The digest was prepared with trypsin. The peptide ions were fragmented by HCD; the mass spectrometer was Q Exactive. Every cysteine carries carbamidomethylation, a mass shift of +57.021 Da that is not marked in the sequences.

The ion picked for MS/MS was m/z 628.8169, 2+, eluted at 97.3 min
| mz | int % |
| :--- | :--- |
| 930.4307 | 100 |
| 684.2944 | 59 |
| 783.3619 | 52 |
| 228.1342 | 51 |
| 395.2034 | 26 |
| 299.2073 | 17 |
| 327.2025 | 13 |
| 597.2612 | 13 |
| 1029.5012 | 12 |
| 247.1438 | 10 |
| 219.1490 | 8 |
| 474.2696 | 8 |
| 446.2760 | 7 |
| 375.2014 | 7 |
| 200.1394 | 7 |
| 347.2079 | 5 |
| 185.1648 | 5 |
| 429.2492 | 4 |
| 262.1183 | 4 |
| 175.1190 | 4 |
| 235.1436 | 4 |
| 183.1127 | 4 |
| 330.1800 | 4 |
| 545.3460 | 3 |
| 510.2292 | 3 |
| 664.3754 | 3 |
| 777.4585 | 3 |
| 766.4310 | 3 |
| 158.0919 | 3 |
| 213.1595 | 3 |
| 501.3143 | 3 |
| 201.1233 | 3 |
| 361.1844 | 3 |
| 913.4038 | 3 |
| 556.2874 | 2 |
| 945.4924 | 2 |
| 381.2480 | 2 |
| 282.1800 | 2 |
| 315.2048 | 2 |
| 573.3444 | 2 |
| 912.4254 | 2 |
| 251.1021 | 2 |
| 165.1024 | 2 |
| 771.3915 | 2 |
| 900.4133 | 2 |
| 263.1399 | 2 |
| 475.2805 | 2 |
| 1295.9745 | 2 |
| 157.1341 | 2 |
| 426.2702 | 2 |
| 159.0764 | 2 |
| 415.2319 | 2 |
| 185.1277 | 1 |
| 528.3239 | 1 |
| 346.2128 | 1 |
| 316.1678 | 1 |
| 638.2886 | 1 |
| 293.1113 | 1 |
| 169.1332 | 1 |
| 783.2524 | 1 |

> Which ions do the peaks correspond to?
y1-NH3 at 158.0919; y1 at 175.1190; int(LV-CO) at 185.1648; a3 at 200.1394; int(LV) at 213.1595; int(VF-CO) at 219.1490; b3 at 228.1342; int(VF) at 247.1438; a4 at 299.2073; b4 at 327.2025; int(VFV) at 346.2128; y3 at 395.2034; a5 at 446.2760; b5 at 474.2696; y4 at 510.2292; a6 at 545.3460; b6 at 573.3444; y5 at 597.2612; y6 at 684.2944; y7 at 783.3619; y8-H2O at 912.4254; y8-NH3 at 913.4038; y8 at 930.4307; y9 at 1029.5012

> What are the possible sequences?
* GGLVFVSSDYGR, probability 99%

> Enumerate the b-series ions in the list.
b3, b4, b5 and b6.

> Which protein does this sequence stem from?
Reverse gyrase 1 (rgy1, O67037), residues 323 to 334.

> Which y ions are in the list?
y1, y3, y4, y5, y6, y7, y8 and y9.

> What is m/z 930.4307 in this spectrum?
m/z 930.4307 represents y8, namely the last 8 residues (FVSSDYGR), charge 1+.